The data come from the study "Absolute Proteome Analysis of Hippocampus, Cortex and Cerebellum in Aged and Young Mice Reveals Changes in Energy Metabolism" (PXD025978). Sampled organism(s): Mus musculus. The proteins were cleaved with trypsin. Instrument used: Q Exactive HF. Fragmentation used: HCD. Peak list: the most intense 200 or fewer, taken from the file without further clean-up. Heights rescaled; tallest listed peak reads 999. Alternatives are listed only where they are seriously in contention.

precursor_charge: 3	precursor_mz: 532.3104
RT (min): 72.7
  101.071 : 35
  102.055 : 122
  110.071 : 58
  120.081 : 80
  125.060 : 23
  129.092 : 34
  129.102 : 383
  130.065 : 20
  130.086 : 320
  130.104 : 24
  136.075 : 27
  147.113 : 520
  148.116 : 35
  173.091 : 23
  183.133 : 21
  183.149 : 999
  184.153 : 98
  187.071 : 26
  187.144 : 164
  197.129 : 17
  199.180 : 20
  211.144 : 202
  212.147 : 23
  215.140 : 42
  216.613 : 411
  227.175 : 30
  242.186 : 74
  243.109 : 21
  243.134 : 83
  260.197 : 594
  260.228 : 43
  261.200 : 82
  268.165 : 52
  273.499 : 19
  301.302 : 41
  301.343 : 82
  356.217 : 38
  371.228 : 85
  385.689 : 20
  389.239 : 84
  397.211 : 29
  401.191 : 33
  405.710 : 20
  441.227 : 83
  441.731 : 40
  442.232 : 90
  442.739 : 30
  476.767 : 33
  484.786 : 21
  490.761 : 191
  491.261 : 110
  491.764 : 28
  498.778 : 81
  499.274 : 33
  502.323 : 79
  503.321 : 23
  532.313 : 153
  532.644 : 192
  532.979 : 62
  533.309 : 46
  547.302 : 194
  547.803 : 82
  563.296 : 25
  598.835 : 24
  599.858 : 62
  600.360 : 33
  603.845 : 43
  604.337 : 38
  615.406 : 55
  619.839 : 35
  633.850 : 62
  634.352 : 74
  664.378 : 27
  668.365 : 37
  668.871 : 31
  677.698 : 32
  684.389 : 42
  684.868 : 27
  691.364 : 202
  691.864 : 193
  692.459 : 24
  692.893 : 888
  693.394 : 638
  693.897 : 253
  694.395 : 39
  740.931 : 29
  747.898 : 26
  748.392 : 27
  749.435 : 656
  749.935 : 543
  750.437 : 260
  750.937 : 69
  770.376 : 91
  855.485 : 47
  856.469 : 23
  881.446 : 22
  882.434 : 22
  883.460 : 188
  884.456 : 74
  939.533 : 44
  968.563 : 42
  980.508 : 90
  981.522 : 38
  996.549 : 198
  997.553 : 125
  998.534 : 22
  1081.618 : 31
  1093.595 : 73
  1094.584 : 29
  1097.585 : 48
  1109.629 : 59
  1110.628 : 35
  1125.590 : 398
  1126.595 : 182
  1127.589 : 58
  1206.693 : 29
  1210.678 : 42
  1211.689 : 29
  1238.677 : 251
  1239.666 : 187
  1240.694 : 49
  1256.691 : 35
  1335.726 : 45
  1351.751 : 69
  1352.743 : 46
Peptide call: PLGEQERAVILELK (confidence 0.99)
Calculated mass: 1593.9090 Da | Backbone bonds with an ion: 11 of 13 | From protein: Thimet oligopeptidase (Thop1, Q8C1A5) | Protein positions: 304-317 | Protein's organism: Mus musculus | Residues the ladder does not order: Q5-R7
Peak identities: 147.113 y1 +K | 260.197 y2 +L | 389.239 y3 +E | 502.323 y4 +L | 615.406 y5 +I | 599.858 y10²⁺ | 664.378 y11²⁺ +E | 692.893 y12²⁺ +G | 749.435 y13²⁺ +L | 211.144 b2 +PL | 268.165 b3 +G | 397.211 b4 +E | 405.710 b7²⁺ +QER | 881.446 b8 +A | 441.227 b8²⁺ | 980.508 b9 +V | 490.761 b9²⁺ | 1093.595 b10 +I | 547.302 b10²⁺ | 1206.693 b11 +L | 603.845 b11²⁺ | 1335.726 b12 +E | 668.365 b12²⁺ | 129.102 y1-H2O | 130.086 y1-NH3 | 242.186 y2-H2O | 371.228 y3-H2O | 183.149 a2 | 532.313 precursor³⁺ | 187.071 int. GE | 199.180 int. IL-CO | 215.140 int. LE-CO | 227.175 int. IL | 243.134 int. LE | 356.217 int. ILE | 101.071 imm(Q) | 102.055 imm(E) | 130.104 y1-H2O iso1 | 148.116 y1 iso1 | 184.153 a2 iso1 | 212.147 b2 iso1 | 261.200 y2 iso1 | 441.731 b8²⁺ iso1 | 491.261 b9²⁺ iso1 | 491.764 b9²⁺ iso2 | 532.644 precursor³⁺ iso1 | 532.979 precursor³⁺ iso2 | 533.309 precursor³⁺ iso3 | 547.803 b10²⁺ iso1 | 600.360 y10²⁺ iso1 | 668.871 b12²⁺ iso1 | 693.394 y12²⁺ iso1 | 693.897 y12²⁺ iso2 | 694.395 y12²⁺ iso3 | 749.935 y13²⁺ iso1 | 750.437 y13²⁺ iso2 | 750.937 y13²⁺ iso3